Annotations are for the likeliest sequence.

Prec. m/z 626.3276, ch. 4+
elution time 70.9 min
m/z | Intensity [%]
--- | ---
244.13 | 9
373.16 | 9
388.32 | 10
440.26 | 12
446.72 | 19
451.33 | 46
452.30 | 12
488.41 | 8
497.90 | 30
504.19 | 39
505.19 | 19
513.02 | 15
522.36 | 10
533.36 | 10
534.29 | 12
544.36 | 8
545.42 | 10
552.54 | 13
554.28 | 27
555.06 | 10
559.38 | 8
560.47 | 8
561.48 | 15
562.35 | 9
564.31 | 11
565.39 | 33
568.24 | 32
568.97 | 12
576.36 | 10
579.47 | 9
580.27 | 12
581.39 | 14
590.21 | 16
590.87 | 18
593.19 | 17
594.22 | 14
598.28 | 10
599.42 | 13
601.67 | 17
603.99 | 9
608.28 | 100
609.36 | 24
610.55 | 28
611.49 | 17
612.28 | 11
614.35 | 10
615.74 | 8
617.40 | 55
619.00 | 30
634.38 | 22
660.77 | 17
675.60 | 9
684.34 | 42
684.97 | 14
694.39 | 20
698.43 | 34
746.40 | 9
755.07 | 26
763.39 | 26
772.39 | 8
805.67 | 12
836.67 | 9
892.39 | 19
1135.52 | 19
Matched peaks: y5^2 at 440.26 | y1 at 451.33 | y1+i at 452.30 | y6^2 at 497.90 | b6^2 at 504.19 | y7^2 at 554.28 | y2 at 565.39 | b7^2 at 568.24 | b3 at 634.38 | y9^2 at 684.34 | y3 at 694.39 | b9^2 at 698.43 | b10^2 at 755.07 | b4 at 763.39 | b5 at 892.39 | b7 at 1135.52
Plausible peptides:
  (+304.21)-TVEEEDQIFLDGQENK(+304.21) - 0.99
Elemental formula: C96[13C]14H174N22[15N]4O39; Calculated monoisotopic mass: 2501.2783 Da; Share of listed intensity explained: 37%; Bond coverage: 11 of 15; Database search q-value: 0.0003

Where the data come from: Sample source (organism): Homo sapiens. Experimental condition: strain: neuroblastoma cell line expressing inducible ALK-BirA*; material: cells; extract: streptavidin pull-down of biotinylated proteins. Proteolysis: trypsin. Note that the data were acquired on Orbitrap Fusion Lumos with CID fragmentation. Fragments were measured at unit resolution, so match them within 0.5 m/z.